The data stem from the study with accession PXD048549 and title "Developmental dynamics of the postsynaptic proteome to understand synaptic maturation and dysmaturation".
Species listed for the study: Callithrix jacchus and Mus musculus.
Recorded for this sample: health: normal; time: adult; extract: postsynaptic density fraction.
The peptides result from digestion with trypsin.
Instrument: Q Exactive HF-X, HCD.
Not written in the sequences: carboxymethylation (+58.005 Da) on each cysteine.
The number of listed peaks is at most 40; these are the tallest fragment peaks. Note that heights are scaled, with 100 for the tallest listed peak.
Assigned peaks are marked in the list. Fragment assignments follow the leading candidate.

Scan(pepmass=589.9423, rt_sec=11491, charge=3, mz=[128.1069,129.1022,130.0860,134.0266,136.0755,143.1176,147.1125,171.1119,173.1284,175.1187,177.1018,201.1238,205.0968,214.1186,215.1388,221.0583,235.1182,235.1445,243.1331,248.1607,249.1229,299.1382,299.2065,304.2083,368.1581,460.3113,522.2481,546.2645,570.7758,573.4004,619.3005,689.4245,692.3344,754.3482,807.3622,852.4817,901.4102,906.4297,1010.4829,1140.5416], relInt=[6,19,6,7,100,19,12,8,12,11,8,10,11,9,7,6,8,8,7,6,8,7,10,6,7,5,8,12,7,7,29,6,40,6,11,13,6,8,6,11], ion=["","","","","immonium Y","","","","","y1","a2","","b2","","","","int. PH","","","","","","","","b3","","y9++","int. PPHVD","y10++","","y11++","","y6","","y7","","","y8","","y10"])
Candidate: FGYYPPHVDPEYAGR (confidence 99%)
Molecular formula: C84H110N20O23 | Theoretical neutral mass: 1766.8053 Da | Precursor error: -0.1 ppm | Share of listed intensity explained: 55% | Bond coverage: 9 of 14 | Precursor neutral mass: 1766.805 Da